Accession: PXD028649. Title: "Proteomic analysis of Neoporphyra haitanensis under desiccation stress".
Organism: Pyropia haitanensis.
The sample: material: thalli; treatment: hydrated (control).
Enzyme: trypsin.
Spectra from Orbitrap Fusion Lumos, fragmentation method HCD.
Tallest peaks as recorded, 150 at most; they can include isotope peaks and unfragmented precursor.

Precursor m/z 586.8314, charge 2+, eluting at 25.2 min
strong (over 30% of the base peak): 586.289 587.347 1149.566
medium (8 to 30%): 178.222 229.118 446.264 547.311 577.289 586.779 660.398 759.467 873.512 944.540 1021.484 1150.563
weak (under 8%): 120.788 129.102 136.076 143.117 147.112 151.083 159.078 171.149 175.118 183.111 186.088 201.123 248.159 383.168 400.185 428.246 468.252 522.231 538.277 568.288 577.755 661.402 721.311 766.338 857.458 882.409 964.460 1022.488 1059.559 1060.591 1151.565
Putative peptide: LDANVLTPTTK
Posterior probability: 0.99
Modifications: none; Molecular formula: C51H89N13O18; Intensity explained: 28%; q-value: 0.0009; Protein match: Uncharacterized protein (I4F81_010944, A0ACC3CE50); Residues whose order the peaks leave open: P8-T9
Fragment annotation: 129.10 is y1-18, 147.11 is y1, 186.09 is int. AN, 201.12 is a2, 229.12 is b2, 248.16 is y2, 400.19 is int. DANV, 428.25 is y4-18, 446.26 is y4, 547.31 is y5, 660.40 is y6, 661.40 is y6 iso1, 759.47 is y7, 873.51 is y8, 944.54 is y9, 1059.56 is y10